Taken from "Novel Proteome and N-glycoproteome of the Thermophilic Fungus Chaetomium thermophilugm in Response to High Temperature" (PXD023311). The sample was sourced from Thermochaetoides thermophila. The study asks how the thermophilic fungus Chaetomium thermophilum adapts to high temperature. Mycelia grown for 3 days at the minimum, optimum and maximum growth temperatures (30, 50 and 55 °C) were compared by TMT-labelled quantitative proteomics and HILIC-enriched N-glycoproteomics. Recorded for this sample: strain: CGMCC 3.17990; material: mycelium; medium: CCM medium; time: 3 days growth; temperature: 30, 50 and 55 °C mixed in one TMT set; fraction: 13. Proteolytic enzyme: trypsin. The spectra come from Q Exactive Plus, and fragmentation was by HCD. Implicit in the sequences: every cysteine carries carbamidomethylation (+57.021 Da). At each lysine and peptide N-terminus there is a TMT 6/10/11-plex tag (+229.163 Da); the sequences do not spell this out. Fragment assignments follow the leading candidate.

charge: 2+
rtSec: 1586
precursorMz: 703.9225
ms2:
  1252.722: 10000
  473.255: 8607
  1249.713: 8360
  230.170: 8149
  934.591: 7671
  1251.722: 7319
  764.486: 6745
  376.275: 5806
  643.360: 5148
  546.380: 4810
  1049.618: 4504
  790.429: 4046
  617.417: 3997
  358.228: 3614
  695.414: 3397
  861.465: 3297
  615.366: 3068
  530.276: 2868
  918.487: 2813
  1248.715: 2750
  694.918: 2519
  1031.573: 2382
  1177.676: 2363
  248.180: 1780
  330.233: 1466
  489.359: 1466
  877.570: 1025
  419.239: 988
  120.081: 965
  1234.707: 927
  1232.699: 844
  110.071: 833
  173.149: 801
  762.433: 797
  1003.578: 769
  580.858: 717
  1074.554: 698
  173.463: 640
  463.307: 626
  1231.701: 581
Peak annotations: 376.275 = y(1) | 489.359 = y(2) | 546.380 = y(3) | 617.417 = y(4) | 764.486 = y(5) | 877.570 = y(6) | 934.591 = y(7) | 1049.618 = y(8) | 358.228 = b(1) | 473.255 = b(2) | 530.276 = b(3) | 643.360 = b(4) | 790.429 = b(5) | 861.465 = b(6) | 918.487 = b(7) | 1031.573 = b(8) | 330.233 = a(1) | 615.366 = a(4) | 762.433 = a(5) | 1003.578 = a(8) | 694.918 = precursor-H2O^2 | 695.414 = precursor-NH3^2 | 120.081 = imm(F) | 230.170 = tag ion
Proposed sequence: QDGIFAGLK - 99%
Mods: only the fixed ones
Intensity explained: 69%
Bond coverage: 8 of 8
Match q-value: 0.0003
Protein: G-patch domain-containing protein (CTHT_0041140, G0SA63)
Position in protein: 1052-1060
Species: Chaetomium thermophilum